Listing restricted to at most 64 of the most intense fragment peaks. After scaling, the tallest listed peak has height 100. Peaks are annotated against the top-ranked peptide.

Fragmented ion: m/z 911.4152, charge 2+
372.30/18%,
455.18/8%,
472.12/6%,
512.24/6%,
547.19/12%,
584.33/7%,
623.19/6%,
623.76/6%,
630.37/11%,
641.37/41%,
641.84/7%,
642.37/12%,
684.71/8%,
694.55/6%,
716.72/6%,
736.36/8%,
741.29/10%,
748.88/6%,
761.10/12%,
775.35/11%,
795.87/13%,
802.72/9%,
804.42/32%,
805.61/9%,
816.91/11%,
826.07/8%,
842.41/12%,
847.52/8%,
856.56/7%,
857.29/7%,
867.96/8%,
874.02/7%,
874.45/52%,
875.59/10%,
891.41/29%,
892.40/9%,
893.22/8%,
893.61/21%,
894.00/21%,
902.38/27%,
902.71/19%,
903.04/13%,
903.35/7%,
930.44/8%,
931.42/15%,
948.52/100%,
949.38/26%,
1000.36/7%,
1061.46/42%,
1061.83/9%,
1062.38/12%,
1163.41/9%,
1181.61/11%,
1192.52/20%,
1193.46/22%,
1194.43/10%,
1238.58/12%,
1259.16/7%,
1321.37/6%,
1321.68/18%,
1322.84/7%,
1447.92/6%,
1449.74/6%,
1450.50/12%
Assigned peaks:
372.30 → y3+ +PQK
584.33 → y5+ +PD
641.37 → y6+ +G
804.42 → y7+ +Y
891.41 → y8+ +S
948.52 → y9+ +G
1061.46 → y10+ +L
1192.52 → y11+ +M
1321.68 → y12+ +E
1449.74 → y13+ +Q
761.10 → y14++ +A
630.37 → b6+
874.45 → b8+ +ML
931.42 → b9+ +G
1181.61 → b11+ +SY
1238.58 → b12+ +G
1450.50 → b14+ +PD
930.44 → y9-H2O+
856.56 → b8-H2O+
857.29 → b8-NH3+
1000.36 → b10-H2O+
902.38 → prec-H2O++
805.61 → y7+ isotope
875.59 → b8+ isotope
892.40 → y8+ isotope
949.38 → y9+ isotope
1322.84 → y12+ isotope
Potential peptides: {"VDSAQEMLGSYGPDPQK": 0.99}
Chemical formula: C77H120N20O29S
Calculated monoisotopic mass: 1820.8251 Da
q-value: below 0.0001
Protein match: Rho GDP-dissociation inhibitor (AB1Y20_002617, A0AB34J9T0)

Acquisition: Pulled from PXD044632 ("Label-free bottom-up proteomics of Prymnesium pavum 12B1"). The sample comes from Prymnesium parvum. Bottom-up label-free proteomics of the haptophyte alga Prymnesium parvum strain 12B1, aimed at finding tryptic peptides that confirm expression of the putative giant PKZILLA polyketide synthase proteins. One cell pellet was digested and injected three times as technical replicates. Conditions of this sample: strain: 12B1; material: lyophilized cell pellet; extract: tryptic peptides (urea/SDS lysate). The digesting enzyme was trypsin. For these measurements the instrument was Orbitrap Fusion and fragmentation was done by CID. Fragments were measured at unit resolution, so match them within 0.5 m/z.